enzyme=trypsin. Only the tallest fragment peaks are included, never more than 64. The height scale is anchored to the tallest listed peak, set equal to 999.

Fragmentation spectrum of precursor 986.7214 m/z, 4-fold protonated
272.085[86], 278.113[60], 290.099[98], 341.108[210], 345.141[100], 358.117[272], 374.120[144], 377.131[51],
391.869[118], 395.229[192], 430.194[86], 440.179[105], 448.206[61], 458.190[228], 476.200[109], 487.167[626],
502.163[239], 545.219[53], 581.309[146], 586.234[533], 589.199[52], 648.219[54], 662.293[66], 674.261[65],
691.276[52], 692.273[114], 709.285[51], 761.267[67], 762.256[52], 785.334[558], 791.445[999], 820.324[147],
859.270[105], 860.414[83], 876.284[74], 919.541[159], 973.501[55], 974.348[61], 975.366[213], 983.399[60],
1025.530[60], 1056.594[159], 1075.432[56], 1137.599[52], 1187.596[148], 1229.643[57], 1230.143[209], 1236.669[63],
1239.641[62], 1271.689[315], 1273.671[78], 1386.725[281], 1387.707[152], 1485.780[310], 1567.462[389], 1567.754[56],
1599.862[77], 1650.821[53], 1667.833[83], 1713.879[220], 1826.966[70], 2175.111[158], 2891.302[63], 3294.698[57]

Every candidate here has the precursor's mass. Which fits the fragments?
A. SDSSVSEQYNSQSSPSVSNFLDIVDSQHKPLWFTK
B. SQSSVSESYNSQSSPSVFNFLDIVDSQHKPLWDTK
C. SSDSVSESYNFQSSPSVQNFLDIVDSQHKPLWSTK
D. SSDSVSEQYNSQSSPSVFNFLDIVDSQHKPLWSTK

Choice A (SDSSVSEQYNSQSSPSVSNFLDIVDSQHKPLWFTK). Number of matched b and y ions: 19 for A, 1 for B, 4 for C and 9 for D.

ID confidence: 0.99
Peaks accounted for:
791.445 → y6
1271.689 → y10
1485.780 → y12
1386.725 → y11
458.190 → b5-H2O
1713.879 → y14
395.229 → y3
1056.594 → y8
919.541 → y7
2175.111 → y18
820.324 → b8
581.309 → y4
692.273 → b7
476.200 → b5
345.141 → int(SEQ)
290.099 → b3
272.085 → b3-H2O
430.194 → int(VDSQ)
1826.966 → y15
674.261 → b7-H2O
448.206 → a5
278.113 → int(YN)
983.399 → b9
1229.643 → y21^2
545.219 → b6-H2O
1137.599 → y19^2
377.131 → b4